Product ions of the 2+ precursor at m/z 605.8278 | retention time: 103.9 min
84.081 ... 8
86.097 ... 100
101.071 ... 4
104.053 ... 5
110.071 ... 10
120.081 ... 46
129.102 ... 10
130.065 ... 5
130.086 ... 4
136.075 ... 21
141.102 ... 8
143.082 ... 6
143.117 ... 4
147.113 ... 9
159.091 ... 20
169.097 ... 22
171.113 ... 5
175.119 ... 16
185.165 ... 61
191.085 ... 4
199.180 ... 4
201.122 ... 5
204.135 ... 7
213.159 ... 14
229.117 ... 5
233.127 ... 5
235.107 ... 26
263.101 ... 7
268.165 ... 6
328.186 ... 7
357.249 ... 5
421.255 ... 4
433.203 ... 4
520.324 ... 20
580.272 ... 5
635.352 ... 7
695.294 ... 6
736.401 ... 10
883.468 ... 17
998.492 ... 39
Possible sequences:
1. VIDFTDVFVR (high, 99%)
Modifications: none
Formula: C57H87N13O16
Calculated mass: 1209.6394 Da
Mass error: +1.4 ppm
Bond coverage: 7 of 9
Precursor neutral mass: 1209.641 Da
Fragment annotation: [(175.119, "y_1+"), (421.255, "y_3+"), (520.324, "y_4+"), (635.352, "y_5+"), (736.401, "y_6+"), (883.468, "y_7+"), (998.492, "y_8+"), (213.159, "b_2+"), (328.186, "b_3+"), (185.165, "a_2+"), (201.122, "ID-CO internal"), (229.117, "ID internal"), (235.107, "DF-CO internal"), (263.101, "DF internal"), (86.097, "imm(L/I)"), (120.081, "imm(F)")]

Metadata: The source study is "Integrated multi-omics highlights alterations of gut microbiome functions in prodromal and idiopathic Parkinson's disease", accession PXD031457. Enzymatic digestion was performed using trypsin. The data come from Q Exactive HF.